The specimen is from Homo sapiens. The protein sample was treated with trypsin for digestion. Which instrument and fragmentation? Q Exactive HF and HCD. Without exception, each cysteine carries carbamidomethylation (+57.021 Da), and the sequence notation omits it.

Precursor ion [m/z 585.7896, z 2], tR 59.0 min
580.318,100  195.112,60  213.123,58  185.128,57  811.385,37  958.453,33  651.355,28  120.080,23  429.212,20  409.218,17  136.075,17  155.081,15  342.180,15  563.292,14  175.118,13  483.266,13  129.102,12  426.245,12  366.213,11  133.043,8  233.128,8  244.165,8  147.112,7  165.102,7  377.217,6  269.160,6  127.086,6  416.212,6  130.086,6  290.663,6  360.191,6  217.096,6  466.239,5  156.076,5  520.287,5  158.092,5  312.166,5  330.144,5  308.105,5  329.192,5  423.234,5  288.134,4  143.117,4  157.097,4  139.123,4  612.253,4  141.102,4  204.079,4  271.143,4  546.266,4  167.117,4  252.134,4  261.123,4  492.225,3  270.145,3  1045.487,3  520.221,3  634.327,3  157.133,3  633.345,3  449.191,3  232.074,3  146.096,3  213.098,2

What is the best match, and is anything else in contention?
(+26.02)-VSFCAPGPPGR
Confidence in the match: 0.90

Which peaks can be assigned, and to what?
120.080 = imm(F), 127.086 = int(PG-CO), 133.043 = imm(C(cam)), 155.081 = int(PG), 158.092 = y1-NH3, 175.118 = y1, 185.128 = a2, 195.112 = b2-H2O, 204.079 = int(CA-CO), 213.123 = b2, 232.074 = int(CA), 252.134 = int(PGP), 290.663 = y6^2+, 308.105 = int(FC), 312.166 = y3-NH3, 329.192 = y3, 342.180 = b3-H2O, 360.191 = b3, 409.218 = y4-NH3, 426.245 = y4, 466.239 = y5-NH3, 483.266 = y5, 492.225 = a4, 520.221 = b4, 563.292 = y6-NH3, 580.318 = y6, 634.327 = y7-NH3, 651.355 = y7, 811.385 = y8, 958.453 = y9, 1045.487 = y10

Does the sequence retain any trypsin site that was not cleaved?
No missed sites.

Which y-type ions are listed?
y1, y3, y4, y5, y6, y7, y8, y9 and y10.

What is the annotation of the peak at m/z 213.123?
Assignment for m/z 213.123: b2, i.e. the first 2 residues (VS), charge 1+.

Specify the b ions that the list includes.
b2, b3 and b4.